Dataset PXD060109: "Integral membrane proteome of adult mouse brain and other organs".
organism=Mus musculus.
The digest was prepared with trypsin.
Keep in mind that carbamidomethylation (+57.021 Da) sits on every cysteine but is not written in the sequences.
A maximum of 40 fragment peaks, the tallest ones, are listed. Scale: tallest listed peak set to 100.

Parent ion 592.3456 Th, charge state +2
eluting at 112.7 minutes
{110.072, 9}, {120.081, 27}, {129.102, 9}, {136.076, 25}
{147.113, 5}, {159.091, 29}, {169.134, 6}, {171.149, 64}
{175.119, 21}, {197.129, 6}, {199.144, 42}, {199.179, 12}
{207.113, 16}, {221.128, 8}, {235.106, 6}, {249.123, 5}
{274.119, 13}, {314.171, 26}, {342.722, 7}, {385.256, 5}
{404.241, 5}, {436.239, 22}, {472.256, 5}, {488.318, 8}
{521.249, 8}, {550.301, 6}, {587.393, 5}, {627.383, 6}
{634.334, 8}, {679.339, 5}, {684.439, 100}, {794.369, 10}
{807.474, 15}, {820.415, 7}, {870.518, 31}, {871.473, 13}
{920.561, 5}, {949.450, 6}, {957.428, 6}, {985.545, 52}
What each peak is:
- y1, 175.12
- y4, 488.32
- y6, 684.44
- y6++, 342.72
- y7, 870.52
- y8, 985.55
- b2, 199.14
- b3, 314.17
- a2, 171.15
- internal PV-CO, 169.13
- internal PV, 197.13
- immonium W, 159.09
Likeliest peptide: VVDWPVTLVR
Est. probability: 99%
Runners-up: nothing close
Formula: C56H90N14O14; Monoisotopic mass: 1182.6761 Da; Error: +0.5 ppm; Explained intensity: 59%; Specificity: one end was not made by the enzyme